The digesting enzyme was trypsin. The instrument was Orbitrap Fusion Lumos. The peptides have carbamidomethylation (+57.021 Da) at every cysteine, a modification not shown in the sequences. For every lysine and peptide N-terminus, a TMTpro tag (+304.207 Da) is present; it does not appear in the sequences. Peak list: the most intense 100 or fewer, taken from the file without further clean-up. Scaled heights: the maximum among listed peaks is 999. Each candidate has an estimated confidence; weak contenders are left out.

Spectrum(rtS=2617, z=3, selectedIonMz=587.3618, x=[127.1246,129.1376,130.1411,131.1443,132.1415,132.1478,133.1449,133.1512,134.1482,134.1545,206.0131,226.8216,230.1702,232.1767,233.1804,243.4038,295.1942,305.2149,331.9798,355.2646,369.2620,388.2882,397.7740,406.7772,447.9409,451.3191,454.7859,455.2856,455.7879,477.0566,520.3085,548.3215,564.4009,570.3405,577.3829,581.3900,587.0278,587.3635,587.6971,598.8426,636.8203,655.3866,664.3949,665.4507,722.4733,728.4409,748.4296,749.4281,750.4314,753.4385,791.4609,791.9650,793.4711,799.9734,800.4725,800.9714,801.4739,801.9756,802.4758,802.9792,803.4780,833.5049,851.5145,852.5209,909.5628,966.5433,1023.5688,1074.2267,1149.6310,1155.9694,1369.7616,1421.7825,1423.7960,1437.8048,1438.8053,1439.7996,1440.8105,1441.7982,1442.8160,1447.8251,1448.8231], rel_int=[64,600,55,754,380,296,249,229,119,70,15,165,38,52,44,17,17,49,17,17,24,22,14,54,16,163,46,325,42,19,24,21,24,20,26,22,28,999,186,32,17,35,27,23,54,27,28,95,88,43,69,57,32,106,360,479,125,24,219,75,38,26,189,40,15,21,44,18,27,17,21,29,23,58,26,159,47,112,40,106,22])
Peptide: KGN[+0.9840]EGTIK, 99%
Modified residues: deamidation on N3 | Monoisotopic mass: 1759.0661 Da | Error: -1.5 ppm | Explained intensity: 61% | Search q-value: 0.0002
Matched peaks:
ion	m/z
tag reporter	127.1246
tag reporter	129.1376
tag reporter	130.1411
tag reporter	131.1443
tag reporter	132.1415
tag reporter	132.1478
tag reporter	133.1449
tag reporter	133.1512
tag reporter	134.1482
tag reporter	134.1545
tag ion	305.2149
b1^2+	369.2620
b2^2+	397.7740
y1	451.3191
b3^2+	455.2856
b3^2+ iso1	455.7879
b5^2+	548.3215
y2	564.4009
parent^3+	587.3635
parent^3+ iso1	587.6971
b6^2+	598.8426
b7^2+	655.3866
y3	665.4507
y4	722.4733
y5-H2O	833.5049
y5	851.5145
y5 iso1	852.5209
b3	909.5628
y6	966.5433
y7	1023.5688